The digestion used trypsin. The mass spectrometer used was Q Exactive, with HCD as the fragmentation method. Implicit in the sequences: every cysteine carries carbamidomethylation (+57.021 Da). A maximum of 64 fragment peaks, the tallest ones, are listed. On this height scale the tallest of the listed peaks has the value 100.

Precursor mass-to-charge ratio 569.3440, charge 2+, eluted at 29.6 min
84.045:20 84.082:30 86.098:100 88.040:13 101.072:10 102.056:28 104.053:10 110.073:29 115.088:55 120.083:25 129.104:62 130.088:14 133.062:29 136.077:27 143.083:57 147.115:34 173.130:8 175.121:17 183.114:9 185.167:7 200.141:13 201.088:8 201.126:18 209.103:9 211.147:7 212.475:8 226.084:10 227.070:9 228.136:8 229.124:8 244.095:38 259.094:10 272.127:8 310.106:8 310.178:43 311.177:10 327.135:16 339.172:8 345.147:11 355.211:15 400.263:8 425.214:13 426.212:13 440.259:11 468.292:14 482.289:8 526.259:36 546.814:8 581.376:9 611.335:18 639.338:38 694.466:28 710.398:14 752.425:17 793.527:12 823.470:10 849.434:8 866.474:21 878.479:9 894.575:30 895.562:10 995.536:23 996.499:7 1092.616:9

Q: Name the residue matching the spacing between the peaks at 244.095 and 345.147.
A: Gap 101.052: threonine (T), residue mass 101.048.

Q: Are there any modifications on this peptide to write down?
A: No.

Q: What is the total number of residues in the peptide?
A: Number of residues: 10.

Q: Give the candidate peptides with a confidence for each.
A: DQTVLILHAK (confidence 0.99)

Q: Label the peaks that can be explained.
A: y(1) = 147.12 | y(3) = 355.21 | y(4) = 468.29 | y(5) = 581.38 | y(6) = 694.47 | y(7) = 793.53 | y(8) = 894.58 | b(2) = 244.10 | b(3) = 345.15 | y(1)-H2O = 129.10 | y(1)-NH3 = 130.09 | y(2)-H2O = 200.14 | y(2)-NH3 = 201.13 | b(2)-H2O = 226.08 | b(2)-NH3 = 227.07 | b(3)-H2O = 327.14 | a(1) = 88.04 | imm(Q-NH3) = 84.05 | imm(K-NH3) = 84.08 | imm(L/I) = 86.10 | imm(Q) = 101.07 | imm(H) = 110.07